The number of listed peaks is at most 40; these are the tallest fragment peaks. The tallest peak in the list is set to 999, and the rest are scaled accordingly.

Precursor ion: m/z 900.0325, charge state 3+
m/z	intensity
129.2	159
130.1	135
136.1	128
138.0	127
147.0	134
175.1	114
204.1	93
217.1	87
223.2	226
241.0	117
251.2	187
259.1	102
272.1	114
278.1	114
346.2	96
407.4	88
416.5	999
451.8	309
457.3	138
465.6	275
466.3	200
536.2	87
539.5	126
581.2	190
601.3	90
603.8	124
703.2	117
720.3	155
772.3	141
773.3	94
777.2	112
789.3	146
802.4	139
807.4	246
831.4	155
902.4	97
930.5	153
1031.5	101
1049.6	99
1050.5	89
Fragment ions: [(147.0, "y1 +K"), (278.1, "y2 +M"), (204.1, "y3++ +E"), (536.2, "y4 +E"), (251.2, "b2 +HI"), (601.3, "b5 +VNH"), (831.4, "b7 +DD"), (416.5, "b7++"), (930.5, "b8 +V"), (539.5, "b9++ +F"), (603.8, "b10++ +E"), (129.2, "y1-H2O"), (720.3, "y6-H3PO4"), (807.4, "y7-H3PO4"), (223.2, "a2"), (902.4, "a8"), (407.4, "y3 or b7-H2O++")]
Peptide call: HIVNHDDVFEESEELSS(+79.97)DEEMK
Match probability: 0.55
Not ruled out: HIVNHDDVFEESEELS(+79.97)SDEEMK 0.35; HIVNHDDVFEES(+79.97)EELSSDEEMK 0.05
Protein: Erbin (Erbin, Q80TH2)
Position in protein: 584-605
Observed mass: 2697.076 Da

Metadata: The sample analysed here came from Mus musculus. The measurements were made on Orbitrap Fusion Lumos. MS2 resolution: low (0.5 m/z tolerance).